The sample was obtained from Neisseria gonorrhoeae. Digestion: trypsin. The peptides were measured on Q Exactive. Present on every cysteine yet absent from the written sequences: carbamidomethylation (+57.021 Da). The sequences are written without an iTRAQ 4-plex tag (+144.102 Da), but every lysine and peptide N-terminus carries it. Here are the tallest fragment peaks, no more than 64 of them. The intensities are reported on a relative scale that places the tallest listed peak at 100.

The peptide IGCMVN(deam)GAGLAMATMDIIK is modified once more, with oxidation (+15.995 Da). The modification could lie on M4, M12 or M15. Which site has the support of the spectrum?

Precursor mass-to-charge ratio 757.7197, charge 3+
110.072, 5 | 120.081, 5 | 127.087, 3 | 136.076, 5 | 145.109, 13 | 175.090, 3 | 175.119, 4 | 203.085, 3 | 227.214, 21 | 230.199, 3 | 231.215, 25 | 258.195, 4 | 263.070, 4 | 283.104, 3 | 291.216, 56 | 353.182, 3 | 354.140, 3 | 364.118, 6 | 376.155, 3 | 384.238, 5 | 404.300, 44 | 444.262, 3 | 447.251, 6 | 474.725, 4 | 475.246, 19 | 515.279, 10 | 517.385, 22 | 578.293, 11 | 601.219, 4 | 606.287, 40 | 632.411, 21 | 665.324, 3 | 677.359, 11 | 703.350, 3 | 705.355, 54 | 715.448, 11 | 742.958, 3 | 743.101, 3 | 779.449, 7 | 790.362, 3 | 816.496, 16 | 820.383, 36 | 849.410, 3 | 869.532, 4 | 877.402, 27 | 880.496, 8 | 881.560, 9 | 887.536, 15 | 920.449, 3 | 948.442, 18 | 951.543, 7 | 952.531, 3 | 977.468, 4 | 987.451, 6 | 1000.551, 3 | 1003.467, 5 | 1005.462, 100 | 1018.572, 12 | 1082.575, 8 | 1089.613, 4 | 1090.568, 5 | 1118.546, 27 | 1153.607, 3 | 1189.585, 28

The site turns out to be M15: IGCMVN(deam)GAGLAMATM(ox)DIIK. The signal assigned to y5 at 779.449 and y6 at 880.496 is compatible with M15 and not with M12. Fits M15, not M4: b4 at 606.287, b5 at 705.355 and b9 at 1005.462.

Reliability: near certain
Assigned peaks: {"whole tag": 145.109, "AM-CO internal": 175.090, "AM internal": 203.085, "a1": 230.199, "b1": 258.195, "M(ox)D internal": 263.070, "y1": 291.216, "TM(ox)D internal": 364.118, "M(ox)DI internal": 376.155, "y2": 404.300, "a3": 447.251, "b3": 475.246, "y3": 517.385, "a4": 578.293, "b4": 606.287, "y4": 632.411, "a5": 677.359, "b5": 705.355, "y5-CH4SO": 715.448, "y5": 779.449, "y6-CH4SO": 816.496, "b6": 820.383, "a7": 849.410, "b7": 877.402, "y6": 880.496, "y7-CH4SO": 887.536, "a8": 920.449, "b8": 948.442, "a9": 977.468, "b9-H2O": 987.451, "b9": 1005.462, "y8-CH4SO": 1018.572, "y8": 1082.575, "y9-CH4SO": 1089.613, "b10": 1118.546, "y9": 1153.607, "b11": 1189.585}